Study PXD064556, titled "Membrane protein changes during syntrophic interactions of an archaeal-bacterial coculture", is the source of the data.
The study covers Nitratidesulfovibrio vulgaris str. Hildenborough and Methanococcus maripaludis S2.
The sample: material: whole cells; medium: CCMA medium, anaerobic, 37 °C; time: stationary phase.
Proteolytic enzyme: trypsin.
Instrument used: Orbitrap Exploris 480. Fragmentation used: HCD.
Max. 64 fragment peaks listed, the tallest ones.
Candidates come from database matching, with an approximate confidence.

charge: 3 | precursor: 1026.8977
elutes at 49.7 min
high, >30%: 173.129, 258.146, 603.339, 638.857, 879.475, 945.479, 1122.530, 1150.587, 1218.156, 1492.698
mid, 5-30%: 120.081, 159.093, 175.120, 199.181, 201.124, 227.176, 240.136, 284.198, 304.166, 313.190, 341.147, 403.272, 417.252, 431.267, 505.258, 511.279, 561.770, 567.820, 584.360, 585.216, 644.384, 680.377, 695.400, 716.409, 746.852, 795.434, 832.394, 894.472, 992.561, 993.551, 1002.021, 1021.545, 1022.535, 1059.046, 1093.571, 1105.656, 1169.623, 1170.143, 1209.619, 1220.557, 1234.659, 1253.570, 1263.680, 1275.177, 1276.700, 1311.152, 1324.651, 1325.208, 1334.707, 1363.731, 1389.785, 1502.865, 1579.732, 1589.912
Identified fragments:
immonium F: 120.081
y1: 175.120
a2: 199.181
b2: 227.176
b3: 284.198
int. GFV: 304.166
int. AALG: 313.190
a4: 403.272
int. LGFV: 417.252
b4: 431.267
b6: 644.384
y6: 680.377
y8: 894.472
b20^2: 993.551
y9: 1022.535
y10: 1093.571
y11: 1150.587
y23^2: 1169.623
y24^2: 1218.156
y12: 1263.680
y25^2: 1275.177
y13: 1334.707
Best match: ILGFVNPPVVGQHIMAAALGAQVDASIYAR [very likely]
Mods: none
Share of listed intensity explained: 28%
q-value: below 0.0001
Source protein: Aminotransferase (DVU_0841, Q72DT8)
Taxon: Nitratidesulfovibrio vulgaris
Precursor neutral mass: 3077.671 Da
Stretches of unproven order: P8-A17, V23-D24, A25-A29
Likely also present: ALAATRPGPADLAALLSPAAMPYLEDMAQR (3+, m/z 1027.88): y4 505.258, b11 1021.545, y9 1122.530, y10 1253.570, b14 1276.700, b15 1389.785, y13 1492.698, y14 1579.732, b17 1589.912